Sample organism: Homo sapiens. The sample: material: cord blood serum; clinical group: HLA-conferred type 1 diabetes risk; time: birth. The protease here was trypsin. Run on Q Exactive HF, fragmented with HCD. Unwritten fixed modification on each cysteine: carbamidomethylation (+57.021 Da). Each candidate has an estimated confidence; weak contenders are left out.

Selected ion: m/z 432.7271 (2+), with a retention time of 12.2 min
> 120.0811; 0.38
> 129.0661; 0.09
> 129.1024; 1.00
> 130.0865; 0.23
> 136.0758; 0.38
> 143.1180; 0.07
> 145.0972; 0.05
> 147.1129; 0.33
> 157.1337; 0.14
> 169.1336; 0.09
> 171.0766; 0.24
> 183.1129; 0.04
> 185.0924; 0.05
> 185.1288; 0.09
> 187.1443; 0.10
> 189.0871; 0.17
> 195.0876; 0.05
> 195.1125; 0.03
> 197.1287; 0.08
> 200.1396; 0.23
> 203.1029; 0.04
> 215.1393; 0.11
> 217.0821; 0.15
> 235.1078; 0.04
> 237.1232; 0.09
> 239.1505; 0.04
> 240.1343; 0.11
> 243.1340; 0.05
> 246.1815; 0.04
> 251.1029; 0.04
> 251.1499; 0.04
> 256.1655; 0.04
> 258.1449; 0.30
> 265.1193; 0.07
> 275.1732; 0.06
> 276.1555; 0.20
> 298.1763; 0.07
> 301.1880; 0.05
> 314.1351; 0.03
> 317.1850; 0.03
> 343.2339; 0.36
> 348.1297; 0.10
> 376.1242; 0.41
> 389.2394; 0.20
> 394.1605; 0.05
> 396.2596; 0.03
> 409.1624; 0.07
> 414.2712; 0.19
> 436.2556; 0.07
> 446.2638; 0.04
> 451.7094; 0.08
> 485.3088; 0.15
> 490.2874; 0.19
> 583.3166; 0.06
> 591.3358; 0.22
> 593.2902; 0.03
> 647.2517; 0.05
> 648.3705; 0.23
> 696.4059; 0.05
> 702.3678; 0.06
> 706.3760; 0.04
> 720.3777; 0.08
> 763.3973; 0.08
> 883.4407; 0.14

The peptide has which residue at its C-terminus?
K, that is, lysine.

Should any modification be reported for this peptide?
Negative.

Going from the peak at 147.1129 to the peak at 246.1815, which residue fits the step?
The separation is 99.0686, consistent with valine (V) at residue mass 99.0684.

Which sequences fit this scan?
TDYAAPVK, probability 0.99

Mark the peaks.
129.1024 y1-H2O | 136.0758 imm Y | 343.2339 y3 | 147.1129 y1 | 648.3705 y6 | 130.0865 y1-NH3 | 414.2712 y4 | 189.0871 a2 | 217.0821 b2 | 485.3088 y5 | 240.1343 AAP internal | 763.3973 y7 | 246.1815 y2 | 396.2596 y4-H2O

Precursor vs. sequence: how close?
The error is +0.9 ppm, given a calculated m/z of 432.7267.

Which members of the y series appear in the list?
y1, y2, y3, y4, y5, y6 and y7.

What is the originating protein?
Immunoglobulin heavy variable 3-15 (IGHV3-15, A0A0B4J1V0), residues 79 to 86.